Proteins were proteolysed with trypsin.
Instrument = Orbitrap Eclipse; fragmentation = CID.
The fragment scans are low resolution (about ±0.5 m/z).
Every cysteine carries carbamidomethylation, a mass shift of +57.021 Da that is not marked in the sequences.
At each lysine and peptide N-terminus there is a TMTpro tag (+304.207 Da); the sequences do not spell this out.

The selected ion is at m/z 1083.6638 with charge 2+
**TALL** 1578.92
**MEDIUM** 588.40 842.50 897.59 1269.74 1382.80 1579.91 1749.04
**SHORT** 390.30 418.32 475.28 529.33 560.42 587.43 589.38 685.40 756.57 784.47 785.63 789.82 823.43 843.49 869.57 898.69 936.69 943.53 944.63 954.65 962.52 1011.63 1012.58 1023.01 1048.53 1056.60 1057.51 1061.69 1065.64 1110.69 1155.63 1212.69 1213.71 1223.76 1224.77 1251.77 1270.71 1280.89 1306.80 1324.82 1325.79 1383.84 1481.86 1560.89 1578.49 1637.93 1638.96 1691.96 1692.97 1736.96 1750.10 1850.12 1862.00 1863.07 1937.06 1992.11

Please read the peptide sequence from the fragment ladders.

Precursor record: m/z 1083.6638 | charge 2+ | neutral mass 2165.313 Da.

y series from the C-terminal end, starting value H2O + H+ (19.018):
y? 529.33: +510.31 = residues left unassigned
y? 842.50: +313.17 = residues left unassigned
y? 943.53: +101.03 = T
y? 1056.60: +113.07 = L/I
y? 1155.63: +99.03 = V
y? 1212.69: +57.06 = G
y? 1269.74: +57.05 = G
y? 1382.80: +113.06 = L/I
y? 1481.86: +99.06 = V
y? 1578.92: +97.06 = P
y? 1691.96: +113.04 = L/I
y? 1749.04: +57.08 = G
What remains between the final y ion and the whole peptide (MH+)? 417.28 = L/I with the terminal +304.21

b ions: N-terminus first, starting mass one proton (1.007):
b1 418.32: +417.31 = L/I with the terminal +304.21
b2 475.28: +56.96 = G
b3 588.40: +113.12 = L/I
b5 784.47: +196.07 = a gap that could be P + V
b6 897.59: +113.12 = L/I
b7 954.65: +57.06 = G
b8 1011.63: +56.98 = G
b9 1110.69: +99.06 = V
b10 1223.76: +113.07 = L/I
b11 1324.82: +101.06 = T
b? 1637.93: +313.11 = residues left unassigned
b? 1736.96: +99.03 = V
b? 1850.12: +113.16 = L/I
b? 1992.11: +141.99 = maybe A + A
Last b ion to whole peptide (MH+, less water): 156.20 = R

These singly charged ions give only part of the sequence: LGLPVLGGVLT[313.11]VL[141.99]R. Each L may be isoleucine.

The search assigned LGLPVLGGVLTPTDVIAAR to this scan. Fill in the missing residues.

313.11: PTD, 313.127 by calculation
141.99: AA, 142.074 by calculation
Calculated mass 2165.311 Da; observed 2165.313 Da.

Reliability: near certain
Fragment matches: y5 at 529.33 | y8 at 842.50 | y9 at 943.53 | y10 at 1056.60 | y11 at 1155.63 | y12 at 1212.69 | y13 at 1269.74 | y14 at 1382.80 | y15 at 1481.86 | y16 at 1578.92 | y17 at 1691.96 | y18 at 1749.04 | b1 at 418.32 | b2 at 475.28 | b3 at 588.40 | b5 at 784.47 | b6 at 897.59 | b7 at 954.65 | b8 at 1011.63 | b9 at 1110.69 | b10 at 1223.76 | b11 at 1324.82 | b14 at 1637.93 | b15 at 1736.96 | b16 at 1850.12 | b18 at 1992.11 | y16-H2O at 1560.89 | b7-H2O at 936.69 | b11-H2O at 1306.80 | a1 at 390.30 | a3 at 560.42 | a5 at 756.57 | b3 iso1 at 589.38 | b5 iso1 at 785.63 | y8 iso1 at 843.49 | b6 iso1 at 898.69 | y9 iso1 at 944.63 | b8 iso1 at 1012.58 | y10 iso1 at 1057.51 | y12 iso1 at 1213.71 | b10 iso1 at 1224.77 | y13 iso1 at 1270.71 | b11 iso1 at 1325.79 | y14 iso1 at 1383.84 | y16 iso1 at 1579.91 | b14 iso1 at 1638.96 | y17 iso1 at 1692.97 | y18 iso1 at 1750.10